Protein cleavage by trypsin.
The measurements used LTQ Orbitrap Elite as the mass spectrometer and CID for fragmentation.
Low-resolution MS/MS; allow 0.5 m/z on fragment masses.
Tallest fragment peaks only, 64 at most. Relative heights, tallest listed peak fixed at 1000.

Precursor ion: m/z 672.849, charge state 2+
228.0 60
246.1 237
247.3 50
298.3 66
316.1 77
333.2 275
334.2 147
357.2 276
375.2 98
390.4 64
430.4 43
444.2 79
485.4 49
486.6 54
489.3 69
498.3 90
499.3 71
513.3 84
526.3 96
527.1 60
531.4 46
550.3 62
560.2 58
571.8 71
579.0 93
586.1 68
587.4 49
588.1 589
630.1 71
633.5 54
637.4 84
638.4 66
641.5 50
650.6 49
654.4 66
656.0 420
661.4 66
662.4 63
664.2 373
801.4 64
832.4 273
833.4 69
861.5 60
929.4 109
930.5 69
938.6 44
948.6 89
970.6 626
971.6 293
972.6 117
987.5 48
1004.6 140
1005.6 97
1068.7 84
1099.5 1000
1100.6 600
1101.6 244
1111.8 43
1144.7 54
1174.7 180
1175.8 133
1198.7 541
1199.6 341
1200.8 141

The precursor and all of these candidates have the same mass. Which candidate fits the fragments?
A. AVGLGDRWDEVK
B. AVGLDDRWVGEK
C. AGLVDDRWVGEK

Selected: A, AVGLGDRWDEVK. Looking at matched b and y ions, we get 14 for A, 7 for B and 4 for C.

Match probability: 0.99
Assignments: [(1099.5, "b10"), (970.6, "b9"), (1100.6, "b10 isotope"), (588.1, "y10++"), (1198.7, "b11"), (664.2, "precursor-H2O++"), (1199.6, "b11 isotope"), (971.6, "b9 isotope"), (357.2, "y3-H2O"), (832.4, "y6"), (246.1, "y2"), (1174.7, "y10"), (1004.6, "y8"), (1175.8, "y10 isotope"), (375.2, "y3"), (1005.6, "y8 isotope"), (579.0, "y10-H2O++"), (637.4, "y11++"), (513.3, "b6"), (833.4, "y6 isotope"), (641.5, "a7"), (485.4, "a6"), (987.5, "y8-NH3")]